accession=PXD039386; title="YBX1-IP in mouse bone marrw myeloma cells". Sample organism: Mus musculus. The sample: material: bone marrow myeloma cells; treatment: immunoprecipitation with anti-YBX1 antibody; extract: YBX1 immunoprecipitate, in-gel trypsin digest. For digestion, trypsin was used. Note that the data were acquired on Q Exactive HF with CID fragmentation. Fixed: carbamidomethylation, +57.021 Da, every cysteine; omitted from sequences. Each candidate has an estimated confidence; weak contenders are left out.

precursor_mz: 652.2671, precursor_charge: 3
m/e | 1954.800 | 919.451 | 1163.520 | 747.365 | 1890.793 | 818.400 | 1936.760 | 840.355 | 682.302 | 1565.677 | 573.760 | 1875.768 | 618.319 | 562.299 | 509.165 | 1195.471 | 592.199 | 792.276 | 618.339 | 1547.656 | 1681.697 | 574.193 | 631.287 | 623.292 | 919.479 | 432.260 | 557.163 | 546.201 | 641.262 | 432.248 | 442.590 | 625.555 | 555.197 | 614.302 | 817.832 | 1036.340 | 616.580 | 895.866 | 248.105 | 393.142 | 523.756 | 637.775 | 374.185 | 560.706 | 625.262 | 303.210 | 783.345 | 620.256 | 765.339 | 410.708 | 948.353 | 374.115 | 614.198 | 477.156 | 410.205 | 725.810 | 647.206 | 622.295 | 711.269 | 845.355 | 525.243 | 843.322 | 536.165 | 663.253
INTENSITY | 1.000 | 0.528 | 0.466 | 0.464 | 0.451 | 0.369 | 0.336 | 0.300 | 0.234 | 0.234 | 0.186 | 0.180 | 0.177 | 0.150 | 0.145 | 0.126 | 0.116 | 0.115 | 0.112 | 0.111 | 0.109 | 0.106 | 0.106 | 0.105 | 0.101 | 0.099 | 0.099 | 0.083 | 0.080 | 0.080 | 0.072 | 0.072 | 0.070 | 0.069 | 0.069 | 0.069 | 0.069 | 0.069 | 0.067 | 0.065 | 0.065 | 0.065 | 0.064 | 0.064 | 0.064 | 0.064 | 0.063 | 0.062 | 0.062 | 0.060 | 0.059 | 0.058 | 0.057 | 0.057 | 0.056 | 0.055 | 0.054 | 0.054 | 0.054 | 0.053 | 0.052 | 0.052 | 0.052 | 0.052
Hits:
1. M(+15.99)QNDSAEN(+0.98)ETAEGEEKR (confidence 0.85)
2. something else (confidence 0.15)
Calculated mass: 1953.7858 Da
Share of listed intensity explained: 57%
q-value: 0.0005
Protein match: Caldesmon 1 (Cald1, E9QA15)
Taxon: Mus musculus
Precursor neutral mass: 1953.779 Da
Annotated peaks: a(2) 248.105, y(2) 303.210, y(6)²⁺ 374.185, y(3) 432.260, y(10)-NH3²⁺ 573.760, b(5)-H2O 574.193, b(5) 592.199, y(5) 618.319, y(11)-H2O²⁺ 637.775, b(6) 663.253, y(12)²⁺ 682.302, y(13)²⁺ 725.810, y(6) 747.365, y(14)²⁺ 783.345, b(7) 792.276, y(7) 818.400, y(15)²⁺ 840.355, y(16)-NH3²⁺ 895.866, y(8) 919.451, b(9) 1036.340, y(10) 1163.520, y(14)-H2O 1547.656, y(14) 1565.677, precursor 1954.800